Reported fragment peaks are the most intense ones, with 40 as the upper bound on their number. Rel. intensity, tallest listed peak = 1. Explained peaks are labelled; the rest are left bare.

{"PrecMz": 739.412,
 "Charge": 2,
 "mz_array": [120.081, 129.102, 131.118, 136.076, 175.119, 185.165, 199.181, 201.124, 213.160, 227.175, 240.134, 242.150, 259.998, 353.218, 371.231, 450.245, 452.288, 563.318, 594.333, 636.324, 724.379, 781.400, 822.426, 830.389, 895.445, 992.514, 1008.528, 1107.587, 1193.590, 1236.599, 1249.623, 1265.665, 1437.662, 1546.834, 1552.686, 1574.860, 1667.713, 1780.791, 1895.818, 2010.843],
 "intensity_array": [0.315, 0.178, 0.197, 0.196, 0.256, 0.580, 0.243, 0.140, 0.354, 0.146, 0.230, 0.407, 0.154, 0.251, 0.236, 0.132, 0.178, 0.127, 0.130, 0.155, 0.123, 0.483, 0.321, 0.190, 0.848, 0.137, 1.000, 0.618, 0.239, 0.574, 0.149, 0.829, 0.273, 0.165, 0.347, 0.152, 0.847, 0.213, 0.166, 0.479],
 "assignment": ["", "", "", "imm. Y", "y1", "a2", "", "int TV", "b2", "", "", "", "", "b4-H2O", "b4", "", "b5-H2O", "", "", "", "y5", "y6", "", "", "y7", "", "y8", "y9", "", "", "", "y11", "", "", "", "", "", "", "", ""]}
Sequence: LVGTVLNGYLC[+57.0215]LR
Assignment confidence: secure
Formula: C66H112N18O18S
Intensity explained: 48%
Backbone bonds with an ion: 7 of 12
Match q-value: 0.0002
Taxon: Homo sapiens
Measured neutral mass: 1476.809 Da
Order not fixed by the main ion series: L1-V2, G3-T4, Y9-L12

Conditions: The specimen is from Homo sapiens. Sample conditions: strain: HCT116; material: cells; treatment: DSP crosslinking; extract: immunoprecipitation, on-bead tryptic digest. Enzyme used for proteolysis: trypsin. Instrument for these spectra: Q Exactive Plus. Charge deconvolution was applied to those fragments whose charge was readable.